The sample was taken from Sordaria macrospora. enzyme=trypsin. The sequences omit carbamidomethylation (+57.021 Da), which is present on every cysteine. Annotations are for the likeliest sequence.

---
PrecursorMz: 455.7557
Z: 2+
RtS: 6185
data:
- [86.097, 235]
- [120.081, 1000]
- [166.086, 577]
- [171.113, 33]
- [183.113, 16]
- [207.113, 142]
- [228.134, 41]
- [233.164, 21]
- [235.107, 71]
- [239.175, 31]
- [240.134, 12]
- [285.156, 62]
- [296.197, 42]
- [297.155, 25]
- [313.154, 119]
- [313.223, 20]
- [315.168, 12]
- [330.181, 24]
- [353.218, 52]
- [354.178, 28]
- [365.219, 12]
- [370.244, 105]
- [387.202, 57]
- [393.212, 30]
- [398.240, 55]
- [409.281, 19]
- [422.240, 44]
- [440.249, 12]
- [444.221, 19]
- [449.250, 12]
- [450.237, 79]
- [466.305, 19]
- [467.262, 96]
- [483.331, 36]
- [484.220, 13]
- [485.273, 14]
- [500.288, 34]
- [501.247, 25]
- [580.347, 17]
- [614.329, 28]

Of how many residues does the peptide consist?
Peptide length = 9 residues.

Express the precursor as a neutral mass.
909.497 Da, found by subtracting 1.00728 from the m/z and multiplying the difference by 2.

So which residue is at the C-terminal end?
The residue is phenylalanine (F).

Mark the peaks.
- 166.086: y1+ +F
- 313.154: y2+ +F
- 171.113: b2+ +IG
- 398.240: b5+ +LGG
- 580.347: b7-H2O+
- 370.244: a5+
- 207.113: int(SF-CO)
- 228.134: int(GLG)
- 235.107: int(SF)
- 285.156: int(GLGG)
- 315.168: int(GGLS)
- 86.097: imm(L/I)
- 120.081: imm(F)

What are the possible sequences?
IGLGGLSFF 0.95

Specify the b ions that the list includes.
b2 and b5.

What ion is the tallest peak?
The peak at m/z 120.081 comes from imm(F), that is, the immonium ion of phenylalanine.